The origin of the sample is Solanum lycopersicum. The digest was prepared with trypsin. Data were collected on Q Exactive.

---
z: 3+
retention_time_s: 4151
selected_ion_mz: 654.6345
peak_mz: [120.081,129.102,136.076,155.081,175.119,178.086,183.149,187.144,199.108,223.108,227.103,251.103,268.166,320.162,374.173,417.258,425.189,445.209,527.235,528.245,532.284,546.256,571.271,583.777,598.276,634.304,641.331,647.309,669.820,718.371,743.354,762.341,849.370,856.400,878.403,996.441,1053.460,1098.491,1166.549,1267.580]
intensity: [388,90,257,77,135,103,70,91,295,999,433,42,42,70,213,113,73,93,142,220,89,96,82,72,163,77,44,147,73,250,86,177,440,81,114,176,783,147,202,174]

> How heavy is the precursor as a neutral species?
Mass (neutral) 1960.882 Da, computed as (m/z − 1.00728) × 3.

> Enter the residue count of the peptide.
Length: 17 residues.

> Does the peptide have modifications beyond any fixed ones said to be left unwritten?
Nope.

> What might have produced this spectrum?
SYPEFATIGFSDDDNKR
How sure: high
Other possibilities: none found

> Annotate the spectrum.
| m/z | ion |
|---|---|
| 120.081 | Imm-F |
| 136.076 | Imm-Y |
| 175.119 | y1 |
| 199.108 | PE-CO internal |
| 223.108 | a2 |
| 227.103 | PE internal |
| 251.103 | b2 |
| 320.162 | a3 |
| 374.173 | PEF internal |
| 417.258 | y3 |
| 425.189 | y7++ |
| 445.209 | PEFA internal |
| 527.235 | y9++ |
| 532.284 | y4 |
| 546.256 | PEFAT internal |
| 571.271 | y15+++ |
| 583.777 | y10++ |
| 634.304 | y11++ |
| 647.309 | y5 |
| 669.820 | y12++ |
| 743.354 | y13++ |
| 762.341 | y6 |
| 849.370 | y7 |
| 856.400 | y15++ |
| 996.441 | y8 |
| 1053.460 | y9 |
| 1166.549 | y10 |
| 1267.580 | y11 |